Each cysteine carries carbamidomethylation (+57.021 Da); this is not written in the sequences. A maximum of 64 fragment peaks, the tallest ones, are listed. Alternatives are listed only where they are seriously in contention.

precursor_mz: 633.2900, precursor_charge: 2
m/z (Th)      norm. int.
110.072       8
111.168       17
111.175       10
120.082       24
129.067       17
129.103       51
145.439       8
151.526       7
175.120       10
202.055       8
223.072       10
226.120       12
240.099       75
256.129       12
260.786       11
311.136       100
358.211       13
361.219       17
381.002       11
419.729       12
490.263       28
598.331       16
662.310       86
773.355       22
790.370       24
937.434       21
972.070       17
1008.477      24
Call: EQAFQGDESVR
Estimated confidence: 90%
Alternatives: none close
Mods: none
Chemical formula: C52H80N16O21
Share of listed intensity explained: 64%
Bond coverage: 7 of 10
Source protein: Prolow-density lipoprotein receptor-related protein 1 (LRP1, Q07954)
Observed mass: 1264.565 Da
Residues whose order the peaks leave open: E1-Q2, G6-D7, S9-V10
Annotation: 311.136 (b3-H2O+); 662.310 (y6+); 240.099 (b2-H2O+); 490.263 (y4+); 120.082 (imm F); 1008.477 (y9+); 790.370 (y7+); 773.355 (y7-NH3+); 937.434 (y8+); 361.219 (y3+); 175.120 (y1+)

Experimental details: Sample source (organism): Homo sapiens. Frag. method: HCD.